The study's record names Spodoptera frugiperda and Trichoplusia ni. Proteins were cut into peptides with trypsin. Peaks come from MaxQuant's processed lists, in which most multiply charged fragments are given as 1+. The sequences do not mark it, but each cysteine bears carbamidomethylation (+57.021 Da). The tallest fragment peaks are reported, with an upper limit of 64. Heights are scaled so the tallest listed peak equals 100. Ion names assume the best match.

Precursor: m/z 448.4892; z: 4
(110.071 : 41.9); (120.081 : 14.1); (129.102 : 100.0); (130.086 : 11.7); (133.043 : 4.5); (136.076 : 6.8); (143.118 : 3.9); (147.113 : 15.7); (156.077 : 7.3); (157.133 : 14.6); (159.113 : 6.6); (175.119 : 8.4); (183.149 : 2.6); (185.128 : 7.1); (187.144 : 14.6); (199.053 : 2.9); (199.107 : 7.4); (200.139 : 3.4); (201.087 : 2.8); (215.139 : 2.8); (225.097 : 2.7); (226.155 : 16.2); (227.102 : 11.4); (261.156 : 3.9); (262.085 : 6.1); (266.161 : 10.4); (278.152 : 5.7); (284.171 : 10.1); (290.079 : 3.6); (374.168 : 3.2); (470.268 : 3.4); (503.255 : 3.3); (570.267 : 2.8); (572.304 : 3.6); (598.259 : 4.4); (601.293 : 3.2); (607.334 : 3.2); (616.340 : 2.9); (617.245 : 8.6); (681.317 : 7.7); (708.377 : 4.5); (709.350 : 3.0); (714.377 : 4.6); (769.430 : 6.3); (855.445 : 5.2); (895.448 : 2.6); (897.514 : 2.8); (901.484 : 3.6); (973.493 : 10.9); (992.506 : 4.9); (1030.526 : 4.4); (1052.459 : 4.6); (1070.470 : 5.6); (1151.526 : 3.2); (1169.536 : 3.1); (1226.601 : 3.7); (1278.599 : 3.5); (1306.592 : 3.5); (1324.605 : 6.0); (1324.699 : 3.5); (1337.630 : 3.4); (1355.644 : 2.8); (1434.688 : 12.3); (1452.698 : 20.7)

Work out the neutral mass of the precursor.
Multiplying (m/z − 1.00728) by 4 gives a neutral mass of 1789.928 Da.

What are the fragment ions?
y1 147.113
y2 284.171
y4 470.268
y5 607.334
y6 708.377
y7 855.445
y8 992.506
y10 1226.601
y11 1355.644
y12 1452.698
b13^3 503.255
y1-H2O 129.102
y1-NH3 130.086
y2-H2O 266.161
y11-H2O 1337.630
y12-H2O 1434.688
a2 183.149
internal PEF 374.168
internal PEFSH 598.259
imm H 110.071
imm F 120.081

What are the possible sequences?
LPKPEFSHFTHSVHK
Reliability: 0.99
Alternative assignments: n/a

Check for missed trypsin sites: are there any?
None present.